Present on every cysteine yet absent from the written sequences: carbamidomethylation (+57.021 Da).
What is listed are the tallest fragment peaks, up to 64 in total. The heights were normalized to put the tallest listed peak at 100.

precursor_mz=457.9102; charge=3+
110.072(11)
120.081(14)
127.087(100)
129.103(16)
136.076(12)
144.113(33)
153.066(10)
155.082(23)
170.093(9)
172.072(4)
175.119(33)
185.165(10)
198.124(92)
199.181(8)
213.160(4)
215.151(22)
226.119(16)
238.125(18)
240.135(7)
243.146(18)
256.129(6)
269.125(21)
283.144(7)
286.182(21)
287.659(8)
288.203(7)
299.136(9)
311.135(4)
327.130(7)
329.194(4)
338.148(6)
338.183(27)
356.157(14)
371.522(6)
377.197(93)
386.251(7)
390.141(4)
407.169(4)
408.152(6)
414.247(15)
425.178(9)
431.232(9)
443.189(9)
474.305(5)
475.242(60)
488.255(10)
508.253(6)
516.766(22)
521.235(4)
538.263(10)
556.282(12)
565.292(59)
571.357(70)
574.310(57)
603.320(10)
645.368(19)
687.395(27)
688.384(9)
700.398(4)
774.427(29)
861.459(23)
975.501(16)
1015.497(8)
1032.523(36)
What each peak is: y1 +R (175.119) | y2 +Y (338.183) | y3 +H (475.242) | y3++ (238.125) | y4 +V (574.310) | y4++ (287.659) | y5 +I (687.395) | y6 +S (774.427) | y7 +S (861.459) | y7++ (431.232) | y8 +N (975.501) | y8++ (488.255) | y9 +G (1032.523) | y9++ (516.766) | y10++ +P (565.292) | y10+++ (377.197) | b2 +K[Carbamyl]A (243.146) | y9-NH3 (1015.497) | y9-NH3++ (508.253) | y10-H2O++ (556.282) | b2-NH3 (226.119) | a1 (144.113) | a2 (215.151) | internal PG-CO (127.087) | internal PG (155.082) | internal GN (172.072) | internal IV-CO (185.165) | internal IV (213.160) | internal PGN (269.125) | internal PGNS (356.157) | internal PGNSS (443.189) | H immonium (110.072) | Y immonium (136.076)
Ranked matches:
1. K[Carbamyl]APGNSSIVHYR | 85%
Modified residues: carbamylation on K1; Calculated monoisotopic mass: 1370.7055 Da; Error: +2.4 ppm; Matched intensity: 67%; Protein match: Large ribosomal subunit protein eL34 (rpl34e, Q6LZK0); Location: 17-28; Order not shown by the fragments: K1-A2

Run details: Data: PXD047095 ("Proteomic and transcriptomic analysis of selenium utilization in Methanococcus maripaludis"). Taxonomy: Methanococcus maripaludis. Digestion was done with trypsin. Instrument: Q Exactive; fragmentation: HCD.